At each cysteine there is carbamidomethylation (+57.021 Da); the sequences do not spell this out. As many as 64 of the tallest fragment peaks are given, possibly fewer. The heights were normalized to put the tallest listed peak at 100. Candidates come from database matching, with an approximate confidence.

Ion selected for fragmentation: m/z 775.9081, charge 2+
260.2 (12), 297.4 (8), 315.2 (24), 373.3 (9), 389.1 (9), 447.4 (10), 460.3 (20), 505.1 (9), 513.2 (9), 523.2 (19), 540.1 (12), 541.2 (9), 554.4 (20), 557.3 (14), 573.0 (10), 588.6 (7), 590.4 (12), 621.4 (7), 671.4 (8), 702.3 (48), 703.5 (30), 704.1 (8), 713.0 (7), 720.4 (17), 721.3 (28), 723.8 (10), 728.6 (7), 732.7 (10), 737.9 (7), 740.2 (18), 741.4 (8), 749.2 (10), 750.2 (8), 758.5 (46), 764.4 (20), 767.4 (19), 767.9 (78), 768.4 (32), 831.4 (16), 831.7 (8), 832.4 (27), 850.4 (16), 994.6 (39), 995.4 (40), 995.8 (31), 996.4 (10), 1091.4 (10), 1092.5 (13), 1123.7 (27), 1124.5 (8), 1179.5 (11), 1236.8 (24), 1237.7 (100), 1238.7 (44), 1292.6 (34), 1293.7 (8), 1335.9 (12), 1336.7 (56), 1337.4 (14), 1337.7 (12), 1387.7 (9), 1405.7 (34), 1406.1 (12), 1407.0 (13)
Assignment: SKVNQYENQSLIK (99%)
Formula: C67H111N19O23 | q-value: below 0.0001 | Protein: 60S ribosomal protein L35a (AB1Y20_010896, A0AB34ISS4) | Protein positions: 23-35 | Order not fixed by the main ion series: S1-V3, N4-Q5, I12-K13
Annotated peaks:
mz,ion
260.2,y2
297.4,b3-18
315.2,b3
373.3,y3
460.3,y4
557.3,b5
588.6,y5
702.3,y6
720.4,b6
767.9,prec-17^2+
831.4,b7-18 or y7
832.4,b7-17
994.6,y8
1091.4,b9
1387.7,b12-17

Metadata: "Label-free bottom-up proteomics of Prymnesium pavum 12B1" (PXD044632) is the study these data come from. In terms of species, the sample is from Prymnesium parvum. Sample details: strain: 12B1; material: lyophilized cell pellet; extract: tryptic peptides (urea/SDS lysate). Enzymatic digestion was performed using trypsin. Fragmentation was carried out by CID, with Orbitrap Fusion as the instrument. Low-resolution MS/MS; allow 0.5 m/z on fragment masses.